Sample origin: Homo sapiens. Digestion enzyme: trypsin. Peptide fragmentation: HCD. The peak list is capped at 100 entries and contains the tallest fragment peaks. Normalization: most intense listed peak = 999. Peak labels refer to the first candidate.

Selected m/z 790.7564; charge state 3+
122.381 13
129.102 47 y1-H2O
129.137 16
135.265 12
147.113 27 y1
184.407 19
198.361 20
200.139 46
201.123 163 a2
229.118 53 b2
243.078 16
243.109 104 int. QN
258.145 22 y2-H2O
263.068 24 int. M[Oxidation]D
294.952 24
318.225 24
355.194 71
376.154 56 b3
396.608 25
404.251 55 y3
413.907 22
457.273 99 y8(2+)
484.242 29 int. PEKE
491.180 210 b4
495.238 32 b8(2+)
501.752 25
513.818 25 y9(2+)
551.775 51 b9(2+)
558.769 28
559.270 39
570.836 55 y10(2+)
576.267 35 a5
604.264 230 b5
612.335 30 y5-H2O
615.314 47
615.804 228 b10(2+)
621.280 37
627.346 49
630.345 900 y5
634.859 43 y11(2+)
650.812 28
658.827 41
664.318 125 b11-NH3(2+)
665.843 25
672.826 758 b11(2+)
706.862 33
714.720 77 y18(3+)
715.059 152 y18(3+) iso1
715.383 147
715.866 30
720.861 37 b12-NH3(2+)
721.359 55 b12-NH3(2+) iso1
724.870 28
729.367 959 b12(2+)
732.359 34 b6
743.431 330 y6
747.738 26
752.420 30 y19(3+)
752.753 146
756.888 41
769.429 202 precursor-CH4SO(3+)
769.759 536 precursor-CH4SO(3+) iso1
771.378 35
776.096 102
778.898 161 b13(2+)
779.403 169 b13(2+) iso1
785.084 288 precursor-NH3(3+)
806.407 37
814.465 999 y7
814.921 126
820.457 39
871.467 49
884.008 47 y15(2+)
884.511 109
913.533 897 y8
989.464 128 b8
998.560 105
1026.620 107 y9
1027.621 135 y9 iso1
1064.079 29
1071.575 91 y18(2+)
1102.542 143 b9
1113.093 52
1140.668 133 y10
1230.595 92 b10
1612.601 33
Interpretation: DIM[Oxidation]DLKQELQNLVAIPEKEK
How sure: near certain
Modifications: oxidation on M3
Molecular formula: C103H176N26O35S
Error: -1.6 ppm
Bonds covered: 16 of 19
Taxon: Homo sapiens
Precursor neutral mass: 2369.247 Da
Order not shown by the fragments: Q7-E8, P16-E17, K18-E19